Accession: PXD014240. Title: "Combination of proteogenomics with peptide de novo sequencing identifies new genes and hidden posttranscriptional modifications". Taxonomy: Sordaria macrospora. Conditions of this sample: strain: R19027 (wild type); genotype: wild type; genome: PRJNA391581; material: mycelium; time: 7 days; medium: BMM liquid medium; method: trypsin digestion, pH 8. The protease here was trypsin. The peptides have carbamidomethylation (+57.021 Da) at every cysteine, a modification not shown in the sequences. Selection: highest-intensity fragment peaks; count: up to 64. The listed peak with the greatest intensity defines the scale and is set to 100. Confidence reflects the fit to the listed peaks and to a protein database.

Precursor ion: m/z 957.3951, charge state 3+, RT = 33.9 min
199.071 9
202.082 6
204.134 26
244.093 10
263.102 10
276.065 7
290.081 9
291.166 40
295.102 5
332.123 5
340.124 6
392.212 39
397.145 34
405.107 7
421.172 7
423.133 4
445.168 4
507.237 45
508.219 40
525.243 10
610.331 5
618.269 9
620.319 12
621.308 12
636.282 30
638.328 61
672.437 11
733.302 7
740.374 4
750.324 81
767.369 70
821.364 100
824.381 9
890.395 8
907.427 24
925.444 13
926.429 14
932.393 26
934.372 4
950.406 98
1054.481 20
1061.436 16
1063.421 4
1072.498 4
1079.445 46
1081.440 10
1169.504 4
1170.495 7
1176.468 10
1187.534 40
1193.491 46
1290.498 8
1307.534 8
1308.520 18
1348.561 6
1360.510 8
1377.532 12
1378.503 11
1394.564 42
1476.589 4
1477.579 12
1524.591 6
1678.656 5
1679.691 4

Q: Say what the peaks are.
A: y_2 204.134, y_3 291.166, y_4 392.212, y_5 507.237, y_6 636.282, y_7 750.324, y_8 821.364, y_9 950.406, y_10 1079.445, y_11 1193.491, y_12 1307.534, y_13 1394.564, b_4 340.124, b_5 397.145, b_6 525.243, b_7 638.328, b_8 767.369, b_9 824.381, b_10 925.444, b_11 1072.498, b_12 1187.534, b_14 1476.589, b_24 2+ 1290.498, y_6-H2O 618.269, y_7-NH3 733.302, y_9-H2O 932.393, y_10-H2O 1061.436, y_11-NH3 1176.468, y_13-NH3 1377.532, b_6-NH3 508.219, b_7-H2O 620.319, b_10-H2O 907.427, b_11-H2O 1054.481, b_12-H2O 1169.504, b_12-NH3 1170.495, a_7 610.331, int. SN 202.082, int. NE 244.093, int. FD 263.102, int. DC 276.065, int. CE 290.081, int. DCE 405.107, int. GTFD 421.172, int. FDC 423.133, int. ESNN 445.168

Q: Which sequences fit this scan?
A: [Gln->pyro-Glu]-QGGNGKIEGTFDCESNNEEANEDTSGK
Assignment confidence: confident, 99%
Alternatives: none in contention

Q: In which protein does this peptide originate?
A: Uncharacterized protein (SMACR_05542, A0A8S9A1P9), residues 341 to 367.